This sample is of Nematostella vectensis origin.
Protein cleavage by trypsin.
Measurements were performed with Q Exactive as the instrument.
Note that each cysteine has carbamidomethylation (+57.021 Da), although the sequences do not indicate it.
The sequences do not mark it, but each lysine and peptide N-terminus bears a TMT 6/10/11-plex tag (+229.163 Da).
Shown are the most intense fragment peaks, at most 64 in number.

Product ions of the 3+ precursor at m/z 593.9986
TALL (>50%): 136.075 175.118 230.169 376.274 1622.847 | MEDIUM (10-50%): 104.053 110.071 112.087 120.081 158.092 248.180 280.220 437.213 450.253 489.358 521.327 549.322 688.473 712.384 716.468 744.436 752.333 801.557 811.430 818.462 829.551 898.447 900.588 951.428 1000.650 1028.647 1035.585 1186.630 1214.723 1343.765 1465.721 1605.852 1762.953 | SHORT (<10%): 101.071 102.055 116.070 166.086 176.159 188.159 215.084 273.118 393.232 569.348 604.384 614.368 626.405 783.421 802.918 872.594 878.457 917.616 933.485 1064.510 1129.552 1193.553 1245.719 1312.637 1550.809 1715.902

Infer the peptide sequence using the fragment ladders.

Charge 3+ and m/z 593.9986 put the neutral mass of the precursor at 1778.974 Da.

y series, read from the C-terminus, starting from water plus a proton (19.018):
y1 175.118: +156.100 = R
y3 437.213: +262.095 = a gap that may be D + F, or M + M (this step gives no order)
y5 752.333: +315.120 = a gap that may be E + W (this step gives no order)
y7 951.428: +199.095 = a gap that may be A + Q (this step gives no order)
y8 1064.510: +113.082 = L/I
y9 1193.553: +129.043 = E
From the final y ion to the full peptide (MH+): 586.43 = K(+229.16) with the terminal +229.16

b ladder, read from the N-terminal end, beginning with a proton (1.007):
b2 716.468: +715.461 = a gap that may be E + K(+229.16), after taking off the terminal +229.16 (this step gives no order)
b3 829.551: +113.083 = L/I
b4 900.588: +71.037 = A
b5 1028.647: +128.059 = Q
b6 1214.723: +186.076 = W
b7 1343.765: +129.042 = E
b9 1605.852: +262.087 = a gap that may be D + F, or M + M (this step gives no order)
Going from the last b ion to the whole peptide (MH+ minus water): 156.12 = R

Reading, N- to C-terminus: KELAQWE[262.087 Da]R (unresolved stretches are given as masses). Leu and Ile weigh the same, so both are written L.

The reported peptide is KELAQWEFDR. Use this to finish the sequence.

- FD: calculated 262.095, observed 262.087
The peptide's calculated mass is 1778.972 Da.

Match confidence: 99%
Explained peaks:
* 101.07 = imm(Q)
* 102.06 = imm(E)
* 112.09 = imm(R-NH3)
* 120.08 = imm(F)
* 158.09 = y1-NH3
* 175.12 = y1
* 230.17 = whole tag
* 273.12 = y2-NH3
* 437.21 = y3
* 688.47 = a2
* 716.47 = b2
* 752.33 = y5
* 801.56 = a3
* 829.55 = b3
* 872.59 = a4
* 900.59 = b4
* 951.43 = y7
* 1000.65 = a5
* 1028.65 = b5
* 1064.51 = y8
* 1193.55 = y9
* 1214.72 = b6
* 1343.77 = b7
* 1605.85 = b9